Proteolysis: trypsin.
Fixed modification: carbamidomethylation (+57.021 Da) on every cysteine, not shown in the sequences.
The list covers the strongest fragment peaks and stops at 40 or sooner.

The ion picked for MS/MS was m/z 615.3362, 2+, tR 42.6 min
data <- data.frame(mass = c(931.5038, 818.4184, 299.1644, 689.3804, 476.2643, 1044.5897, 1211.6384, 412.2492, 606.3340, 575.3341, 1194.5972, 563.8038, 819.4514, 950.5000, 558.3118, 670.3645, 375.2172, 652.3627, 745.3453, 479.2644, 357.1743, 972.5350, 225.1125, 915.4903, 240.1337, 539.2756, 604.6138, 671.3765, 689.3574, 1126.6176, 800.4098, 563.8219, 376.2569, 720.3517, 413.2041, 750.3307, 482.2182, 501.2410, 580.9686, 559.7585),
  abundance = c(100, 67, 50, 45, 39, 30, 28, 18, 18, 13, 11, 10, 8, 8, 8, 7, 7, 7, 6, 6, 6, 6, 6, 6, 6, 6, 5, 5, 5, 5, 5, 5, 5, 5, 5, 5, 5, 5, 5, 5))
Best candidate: NALLENVTLDK
Match confidence: 99%
Modified residues: none
Elemental formula: C53H92N14O19
Precursor error: -6.9 ppm
Matched intensity: 70%
Bonds covered: 8 of 10
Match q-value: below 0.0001
Neutral mass: 1228.658 Da
Assigned peaks:
375.2172,y3
476.2643,y4
575.3341,y5
689.3804,y6
818.4184,y7
931.5038,y8
1044.5897,y9
558.3118,y10++
299.1644,b3
412.2492,b4
671.3765,y6-H2O
800.4098,y7-H2O
606.3340,prec-H2O++
357.1743,int. LEN